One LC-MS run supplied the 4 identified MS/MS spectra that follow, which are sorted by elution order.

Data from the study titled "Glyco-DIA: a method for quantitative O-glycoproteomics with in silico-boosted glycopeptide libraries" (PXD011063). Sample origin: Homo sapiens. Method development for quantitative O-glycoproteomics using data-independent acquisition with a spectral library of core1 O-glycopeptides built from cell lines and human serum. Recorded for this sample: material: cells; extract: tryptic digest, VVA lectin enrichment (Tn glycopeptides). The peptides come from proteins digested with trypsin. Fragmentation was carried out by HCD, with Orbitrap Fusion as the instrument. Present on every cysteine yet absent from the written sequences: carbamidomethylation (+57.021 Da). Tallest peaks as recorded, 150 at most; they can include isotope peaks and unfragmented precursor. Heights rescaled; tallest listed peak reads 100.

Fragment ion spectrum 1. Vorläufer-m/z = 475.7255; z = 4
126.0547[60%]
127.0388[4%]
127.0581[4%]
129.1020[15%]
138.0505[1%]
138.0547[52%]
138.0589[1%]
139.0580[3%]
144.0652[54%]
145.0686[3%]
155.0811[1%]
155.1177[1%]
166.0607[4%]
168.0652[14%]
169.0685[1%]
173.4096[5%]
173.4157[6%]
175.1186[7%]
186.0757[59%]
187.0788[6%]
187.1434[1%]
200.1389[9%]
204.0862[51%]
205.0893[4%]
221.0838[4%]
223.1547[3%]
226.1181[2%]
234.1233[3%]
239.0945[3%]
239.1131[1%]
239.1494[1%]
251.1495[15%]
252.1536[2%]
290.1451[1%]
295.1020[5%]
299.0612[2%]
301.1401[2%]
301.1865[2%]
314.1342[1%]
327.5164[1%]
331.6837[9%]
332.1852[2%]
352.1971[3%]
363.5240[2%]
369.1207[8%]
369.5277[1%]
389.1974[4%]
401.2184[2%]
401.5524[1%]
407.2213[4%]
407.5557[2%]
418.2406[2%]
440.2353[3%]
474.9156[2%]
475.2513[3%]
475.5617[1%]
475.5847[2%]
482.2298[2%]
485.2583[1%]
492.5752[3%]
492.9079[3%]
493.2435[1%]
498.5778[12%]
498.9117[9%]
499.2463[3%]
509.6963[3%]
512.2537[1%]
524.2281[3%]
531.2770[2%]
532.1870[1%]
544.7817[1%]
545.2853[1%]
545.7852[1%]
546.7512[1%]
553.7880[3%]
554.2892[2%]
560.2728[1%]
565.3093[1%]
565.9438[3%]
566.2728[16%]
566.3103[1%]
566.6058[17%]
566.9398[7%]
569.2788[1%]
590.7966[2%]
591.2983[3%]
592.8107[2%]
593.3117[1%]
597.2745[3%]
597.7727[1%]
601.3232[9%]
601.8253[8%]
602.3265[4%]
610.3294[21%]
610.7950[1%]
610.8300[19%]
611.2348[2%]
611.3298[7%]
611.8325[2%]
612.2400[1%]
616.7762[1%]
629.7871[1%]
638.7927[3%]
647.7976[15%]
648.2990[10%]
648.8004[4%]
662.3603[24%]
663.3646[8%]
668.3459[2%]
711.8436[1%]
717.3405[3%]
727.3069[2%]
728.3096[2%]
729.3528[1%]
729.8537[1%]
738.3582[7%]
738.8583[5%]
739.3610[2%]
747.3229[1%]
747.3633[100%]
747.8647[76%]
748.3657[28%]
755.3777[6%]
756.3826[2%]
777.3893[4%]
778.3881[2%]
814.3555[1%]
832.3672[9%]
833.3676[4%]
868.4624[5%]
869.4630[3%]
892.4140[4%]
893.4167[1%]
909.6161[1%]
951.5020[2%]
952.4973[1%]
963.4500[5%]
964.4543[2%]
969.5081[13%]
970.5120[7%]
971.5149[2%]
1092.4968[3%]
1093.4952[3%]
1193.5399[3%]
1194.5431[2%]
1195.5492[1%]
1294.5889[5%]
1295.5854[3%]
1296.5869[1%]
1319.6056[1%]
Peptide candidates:
#1 AKTTEADDPFKDR with O-linked sugar of composition HexNAc2 (+406.159 Da) (unlocalised) (probable)
Peak identities: 175.1186: y_1; 418.2406: y_3; 565.3093: y_4; 662.3603: y_5; 331.6837: y_5++; 777.3893: y_6; 389.1974: y_6++; 892.4140: y_7; 963.4500: y_8; 482.2298: y_8++; 1092.4968: y_9; 1193.5399: y_10; 597.2745: y_10++; 1294.5889: y_11; 647.7976: y_11++; 200.1389: b_2; 301.1865: b_3; 531.2770: b_5; 717.3405: b_7; 832.3672: b_8; 1319.6056: b_12; 638.7927: y_11-H2O++; 814.3555: b_8-H2O; 138.0547: HexNAc fragment oxonium; 144.0652: HexNAc fragment oxonium; 168.0652: HexNAc-2H2O oxonium; 186.0757: HexNAc-H2O oxonium; 204.0862: HexNAc oxonium; 498.5778: Y0+++; 566.2728: Y1+++; 747.3633: Y0++; 139.0580: HexNAc fragment oxonium isotope; 145.0686: HexNAc fragment oxonium isotope; 169.0685: HexNAc-2H2O oxonium isotope; 187.0788: HexNAc-H2O oxonium isotope; 205.0893: HexNAc oxonium isotope; 332.1852: y_5++ isotope; 498.9117: Y0+++ isotope; 499.2463: Y0+++ 2nd isotope; 566.6058: Y1+++ isotope; 566.9398: Y1+++ 2nd isotope; 597.7727: y_10++ isotope; 648.2990: y_11++ isotope; 648.8004: y_11++ 2nd isotope; 663.3646: y_5 isotope; 747.8647: Y0++ isotope; 748.3657: Y0++ 2nd isotope; 778.3881: y_6 isotope; 833.3676: b_8 isotope; 893.4167: y_7 isotope; 964.4543: y_8 isotope; 1093.4952: y_9 isotope; 1194.5431: y_10 isotope; 1195.5492: y_10 2nd isotope; 1295.5854: y_11 isotope; 1296.5869: y_11 2nd isotope

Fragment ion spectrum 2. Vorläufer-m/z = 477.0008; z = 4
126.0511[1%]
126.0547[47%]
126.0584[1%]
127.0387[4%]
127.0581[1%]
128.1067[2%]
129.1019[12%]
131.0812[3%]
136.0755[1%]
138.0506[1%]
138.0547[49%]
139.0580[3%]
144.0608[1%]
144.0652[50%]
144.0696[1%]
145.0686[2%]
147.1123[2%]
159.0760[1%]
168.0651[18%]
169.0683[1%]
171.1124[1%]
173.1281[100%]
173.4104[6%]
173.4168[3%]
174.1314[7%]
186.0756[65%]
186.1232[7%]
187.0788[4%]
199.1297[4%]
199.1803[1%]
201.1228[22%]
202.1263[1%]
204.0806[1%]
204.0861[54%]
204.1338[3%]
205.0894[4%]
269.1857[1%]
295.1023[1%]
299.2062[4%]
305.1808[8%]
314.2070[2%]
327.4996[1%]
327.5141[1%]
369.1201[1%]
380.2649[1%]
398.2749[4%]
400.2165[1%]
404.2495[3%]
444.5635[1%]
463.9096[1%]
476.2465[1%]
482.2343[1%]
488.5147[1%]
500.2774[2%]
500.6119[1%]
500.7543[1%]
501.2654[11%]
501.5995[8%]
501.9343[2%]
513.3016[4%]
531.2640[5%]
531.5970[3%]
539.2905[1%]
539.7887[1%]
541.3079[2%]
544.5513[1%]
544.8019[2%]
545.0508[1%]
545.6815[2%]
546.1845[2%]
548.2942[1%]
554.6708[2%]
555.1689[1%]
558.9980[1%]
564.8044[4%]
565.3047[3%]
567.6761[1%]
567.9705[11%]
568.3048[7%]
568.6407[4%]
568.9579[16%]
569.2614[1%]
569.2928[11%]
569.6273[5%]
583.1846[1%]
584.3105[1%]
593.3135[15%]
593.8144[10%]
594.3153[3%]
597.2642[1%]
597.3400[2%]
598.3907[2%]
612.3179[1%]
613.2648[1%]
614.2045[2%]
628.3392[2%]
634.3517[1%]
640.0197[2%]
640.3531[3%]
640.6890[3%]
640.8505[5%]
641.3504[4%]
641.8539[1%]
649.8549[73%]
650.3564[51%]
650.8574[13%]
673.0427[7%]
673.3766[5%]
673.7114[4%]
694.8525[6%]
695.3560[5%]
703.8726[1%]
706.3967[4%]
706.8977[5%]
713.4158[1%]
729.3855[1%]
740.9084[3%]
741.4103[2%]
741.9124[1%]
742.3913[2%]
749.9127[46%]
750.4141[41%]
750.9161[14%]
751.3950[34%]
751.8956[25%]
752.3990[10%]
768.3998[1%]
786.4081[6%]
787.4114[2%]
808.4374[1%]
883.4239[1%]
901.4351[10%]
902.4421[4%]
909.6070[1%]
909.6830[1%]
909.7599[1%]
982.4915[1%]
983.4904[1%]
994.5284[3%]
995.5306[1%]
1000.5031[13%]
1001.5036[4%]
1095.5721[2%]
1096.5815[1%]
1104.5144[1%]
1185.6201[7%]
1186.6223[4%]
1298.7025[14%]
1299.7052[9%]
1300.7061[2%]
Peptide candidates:
#1 SLIGKVDGTSHVTGK, carrying O-linked sugar of composition HexNAc2 (+406.159 Da) at an undetermined site (probable)
Peak identities: 147.1123: y_1; 204.1338: y_2; 305.1808: y_3; 404.2495: y_4; 541.3079: y_5; 628.3392: y_6; 786.4081: y_8; 901.4351: y_9; 1000.5031: y_10; 564.8044: y_11++; 1185.6201: y_12; 593.3135: y_12++; 1298.7025: y_13; 649.8549: y_13++; 706.3967: y_14++; 201.1228: b_2; 314.2070: b_3; 598.3907: b_6; 1095.5721: b_11; 129.1019: y_1-H2O; 186.1232: y_2-H2O; 584.3105: y_12-H2O++; 640.8505: y_13-H2O++; 173.1281: a_2; 138.0547: HexNAc fragment oxonium; 144.0652: HexNAc fragment oxonium; 168.0651: HexNAc-2H2O oxonium; 186.0756: HexNAc-H2O oxonium; 204.0861: HexNAc oxonium; 500.2774: Y0+++; 567.9705: Y1+++; 749.9127: Y0++; 131.0812: int. GT-CO; 159.0760: int. GT; 171.1124: int. IG; 299.2062: int. IGK; 398.2749: int. IGKV; 400.2165: int. GKVD; 139.0580: HexNAc fragment oxonium isotope; 145.0686: HexNAc fragment oxonium isotope; 169.0683: HexNAc-2H2O oxonium isotope; 174.1314: a_2 isotope; 187.0788: HexNAc-H2O oxonium isotope; 202.1263: b_2 isotope; 205.0894: HexNAc oxonium isotope; 500.6119: Y0+++ isotope; 565.3047: y_11++ isotope; 568.3048: Y1+++ isotope; 568.6407: Y1+++ 2nd isotope; 593.8144: y_12++ isotope; 594.3153: y_12++ 2nd isotope; 641.3504: y_13-H2O++ isotope; 641.8539: y_13-H2O++ 2nd isotope; 650.3564: y_13++ isotope; 650.8574: y_13++ 2nd isotope; 706.8977: y_14++ isotope; 750.4141: Y0++ isotope; 750.9161: Y0++ 2nd isotope; 787.4114: y_8 isotope; 902.4421: y_9 isotope; 1001.5036: y_10 isotope; 1096.5815: b_11 isotope; 1186.6223: y_12 isotope; 1299.7052: y_13 isotope; 1300.7061: y_13 2nd isotope

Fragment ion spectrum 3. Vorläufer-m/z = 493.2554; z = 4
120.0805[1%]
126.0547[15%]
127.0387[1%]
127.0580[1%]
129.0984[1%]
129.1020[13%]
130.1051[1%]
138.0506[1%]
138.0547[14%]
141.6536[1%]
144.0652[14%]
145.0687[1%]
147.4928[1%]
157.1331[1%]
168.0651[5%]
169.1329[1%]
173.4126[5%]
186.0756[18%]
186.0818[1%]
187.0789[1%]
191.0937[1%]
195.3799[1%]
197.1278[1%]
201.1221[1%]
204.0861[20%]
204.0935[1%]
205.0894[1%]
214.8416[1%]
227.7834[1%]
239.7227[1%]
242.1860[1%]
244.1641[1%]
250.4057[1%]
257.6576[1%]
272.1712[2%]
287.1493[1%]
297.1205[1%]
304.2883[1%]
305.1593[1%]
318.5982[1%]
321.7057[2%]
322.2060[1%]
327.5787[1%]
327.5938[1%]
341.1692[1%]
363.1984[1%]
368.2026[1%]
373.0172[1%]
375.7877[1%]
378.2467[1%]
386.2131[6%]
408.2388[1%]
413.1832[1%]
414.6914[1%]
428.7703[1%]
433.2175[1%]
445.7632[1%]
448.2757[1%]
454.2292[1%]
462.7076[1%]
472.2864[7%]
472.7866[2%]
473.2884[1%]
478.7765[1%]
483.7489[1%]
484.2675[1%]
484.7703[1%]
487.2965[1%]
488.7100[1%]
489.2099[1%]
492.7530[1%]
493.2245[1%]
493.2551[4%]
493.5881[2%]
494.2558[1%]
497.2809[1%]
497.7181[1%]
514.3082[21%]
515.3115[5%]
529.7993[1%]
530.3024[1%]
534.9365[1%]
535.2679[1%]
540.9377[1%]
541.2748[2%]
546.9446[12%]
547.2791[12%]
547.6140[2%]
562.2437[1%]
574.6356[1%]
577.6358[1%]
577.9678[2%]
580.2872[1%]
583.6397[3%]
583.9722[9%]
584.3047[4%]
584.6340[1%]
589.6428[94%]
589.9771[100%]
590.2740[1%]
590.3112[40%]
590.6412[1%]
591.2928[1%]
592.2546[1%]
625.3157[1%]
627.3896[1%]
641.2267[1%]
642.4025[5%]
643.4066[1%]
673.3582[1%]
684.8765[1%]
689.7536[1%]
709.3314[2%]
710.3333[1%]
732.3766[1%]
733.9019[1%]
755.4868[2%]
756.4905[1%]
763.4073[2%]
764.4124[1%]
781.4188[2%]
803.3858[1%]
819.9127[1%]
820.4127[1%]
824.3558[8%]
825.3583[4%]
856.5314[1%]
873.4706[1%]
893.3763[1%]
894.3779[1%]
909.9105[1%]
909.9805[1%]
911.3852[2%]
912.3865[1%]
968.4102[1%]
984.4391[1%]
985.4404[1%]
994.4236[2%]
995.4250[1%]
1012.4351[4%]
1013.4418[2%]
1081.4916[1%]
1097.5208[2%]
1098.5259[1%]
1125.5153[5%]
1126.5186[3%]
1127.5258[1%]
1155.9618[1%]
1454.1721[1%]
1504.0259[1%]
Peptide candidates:
#1 FREFEDSTLKPNRK plus O-linked sugar of composition HexNAc1 (+203.079 Da), site not determined (probable)
Peak identities: 514.3082: y_4; 257.6576: y_4++; 642.4025: y_5; 321.7057: y_5++; 755.4868: y_6; 472.2864: y_8++; 529.7993: y_9++; 709.3314: b_5; 824.3558: b_6; 911.3852: b_7; 1012.4351: b_8; 1125.5153: b_9; 129.1020: y_1-H2O; 497.2809: y_4-NH3; 994.4236: b_8-H2O; 984.4391: a_8; 1097.5208: a_9; 138.0547: HexNAc fragment oxonium; 144.0652: HexNAc fragment oxonium; 168.0651: HexNAc-2H2O oxonium; 186.0756: HexNAc-H2O oxonium; 204.0861: HexNAc oxonium; 589.6428: Y0+++; 493.2551: prec++++; 242.1860: int. LK; 368.2026: int. PNR; 433.2175: int. REF; 120.0805: F immonium; 130.1051: y_1-H2O isotope; 145.0687: HexNAc fragment oxonium isotope; 187.0789: HexNAc-H2O oxonium isotope; 205.0894: HexNAc oxonium isotope; 322.2060: y_5++ isotope; 472.7866: y_8++ isotope; 473.2884: y_8++ 2nd isotope; 515.3115: y_4 isotope; 530.3024: y_9++ isotope; 589.9771: Y0+++ isotope; 590.3112: Y0+++ 2nd isotope; 590.6412: Y0+++ 3rd isotope; 643.4066: y_5 isotope; 710.3333: b_5 isotope; 756.4905: y_6 isotope; 825.3583: b_6 isotope; 912.3865: b_7 isotope; 985.4404: a_8 isotope; 995.4250: b_8-H2O isotope; 1013.4418: b_8 isotope; 1098.5259: a_9 isotope; 1126.5186: b_9 isotope; 1127.5258: b_9 2nd isotope

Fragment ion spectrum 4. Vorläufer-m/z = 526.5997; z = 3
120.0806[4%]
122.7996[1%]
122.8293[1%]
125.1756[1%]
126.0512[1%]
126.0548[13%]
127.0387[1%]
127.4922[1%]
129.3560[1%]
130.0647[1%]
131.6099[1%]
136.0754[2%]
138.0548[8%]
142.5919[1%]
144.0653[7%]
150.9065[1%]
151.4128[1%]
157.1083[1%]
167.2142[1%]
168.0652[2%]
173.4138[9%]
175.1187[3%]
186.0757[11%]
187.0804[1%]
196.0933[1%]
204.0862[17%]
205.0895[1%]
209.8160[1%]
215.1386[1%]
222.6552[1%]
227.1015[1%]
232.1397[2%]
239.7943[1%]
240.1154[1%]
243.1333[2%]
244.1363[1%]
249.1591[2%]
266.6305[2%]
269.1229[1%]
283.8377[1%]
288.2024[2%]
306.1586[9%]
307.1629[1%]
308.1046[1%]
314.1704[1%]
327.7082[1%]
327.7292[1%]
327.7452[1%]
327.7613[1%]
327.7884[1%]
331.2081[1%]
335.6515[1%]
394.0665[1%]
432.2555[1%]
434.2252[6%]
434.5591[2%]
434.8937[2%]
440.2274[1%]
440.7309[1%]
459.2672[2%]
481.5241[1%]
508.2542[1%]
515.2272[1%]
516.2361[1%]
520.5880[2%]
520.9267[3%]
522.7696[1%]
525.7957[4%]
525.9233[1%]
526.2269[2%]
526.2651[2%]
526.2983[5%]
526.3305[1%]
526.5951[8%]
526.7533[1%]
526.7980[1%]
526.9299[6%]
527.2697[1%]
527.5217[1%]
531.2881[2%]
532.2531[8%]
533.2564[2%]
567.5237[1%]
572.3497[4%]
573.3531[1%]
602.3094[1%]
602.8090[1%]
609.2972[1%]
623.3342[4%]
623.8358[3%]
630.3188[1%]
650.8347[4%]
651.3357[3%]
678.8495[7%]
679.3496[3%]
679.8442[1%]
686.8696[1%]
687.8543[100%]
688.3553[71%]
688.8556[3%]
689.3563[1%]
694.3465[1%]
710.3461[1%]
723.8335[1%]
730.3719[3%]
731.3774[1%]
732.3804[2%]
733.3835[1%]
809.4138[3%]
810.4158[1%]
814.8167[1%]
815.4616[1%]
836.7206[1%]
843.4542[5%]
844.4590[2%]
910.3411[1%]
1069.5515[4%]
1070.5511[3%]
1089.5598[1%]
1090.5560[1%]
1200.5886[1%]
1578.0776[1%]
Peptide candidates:
#1 ERTETLIPEMR + O-linked sugar of composition HexNAc1 (+203.079 Da) (site open) (probable)
Peak identities: 175.1187: y_1; 306.1586: y_2; 532.2531: y_4; 266.6305: y_4++; 623.3342: y_10++; 730.3719: b_6; 843.4542: b_7; 1069.5515: b_9; 157.1083: y_1-H2O; 815.4616: a_7; 138.0548: HexNAc fragment oxonium; 144.0653: HexNAc fragment oxonium; 168.0652: HexNAc-2H2O oxonium; 186.0757: HexNAc-H2O oxonium; 204.0862: HexNAc oxonium; 687.8543: Y0++; 526.5951: prec+++; 215.1386: int. TL; 227.1015: int. PE; 187.0804: HexNAc-H2O oxonium isotope; 205.0895: HexNAc oxonium isotope; 307.1629: y_2 isotope; 526.9299: prec+++ isotope; 533.2564: y_4 isotope; 623.8358: y_10++ isotope; 688.3553: Y0++ isotope; 688.8556: Y0++ 2nd isotope; 689.3563: Y0++ 3rd isotope; 731.3774: b_6 isotope; 844.4590: b_7 isotope; 1070.5511: b_9 isotope